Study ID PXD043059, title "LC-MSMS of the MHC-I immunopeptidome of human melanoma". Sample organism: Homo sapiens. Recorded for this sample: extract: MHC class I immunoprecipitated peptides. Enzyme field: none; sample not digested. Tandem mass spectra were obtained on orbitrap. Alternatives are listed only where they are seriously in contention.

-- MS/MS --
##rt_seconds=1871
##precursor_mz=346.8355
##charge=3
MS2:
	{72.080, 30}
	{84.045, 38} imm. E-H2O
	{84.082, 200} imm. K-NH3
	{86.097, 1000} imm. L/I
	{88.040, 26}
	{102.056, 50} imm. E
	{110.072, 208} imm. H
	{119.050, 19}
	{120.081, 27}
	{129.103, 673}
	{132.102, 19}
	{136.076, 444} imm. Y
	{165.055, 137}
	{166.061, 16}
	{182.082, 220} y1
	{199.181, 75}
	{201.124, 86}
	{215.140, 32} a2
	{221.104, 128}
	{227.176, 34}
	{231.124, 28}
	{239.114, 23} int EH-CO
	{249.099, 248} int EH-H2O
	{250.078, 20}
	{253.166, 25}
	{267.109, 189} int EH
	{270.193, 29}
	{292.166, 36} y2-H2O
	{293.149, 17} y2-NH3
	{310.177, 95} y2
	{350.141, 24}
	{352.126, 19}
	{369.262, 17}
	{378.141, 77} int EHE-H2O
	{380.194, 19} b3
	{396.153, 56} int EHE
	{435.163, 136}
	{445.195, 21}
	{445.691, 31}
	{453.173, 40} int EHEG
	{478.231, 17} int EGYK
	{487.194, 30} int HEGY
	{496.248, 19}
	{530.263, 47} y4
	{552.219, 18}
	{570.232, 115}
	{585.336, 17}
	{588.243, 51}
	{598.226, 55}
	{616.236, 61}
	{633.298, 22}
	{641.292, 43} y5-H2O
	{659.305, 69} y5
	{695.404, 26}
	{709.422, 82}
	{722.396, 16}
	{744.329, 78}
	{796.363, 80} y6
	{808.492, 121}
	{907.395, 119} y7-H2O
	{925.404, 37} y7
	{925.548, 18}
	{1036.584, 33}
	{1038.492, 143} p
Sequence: LEHEGYKY
Confidence: 99%
Chemical formula: C48H67N11O15
Error: +2.7 ppm
Matched intensity: 60%
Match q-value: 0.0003
Taxon: Homo sapiens
Neutral mass: 1037.485 Da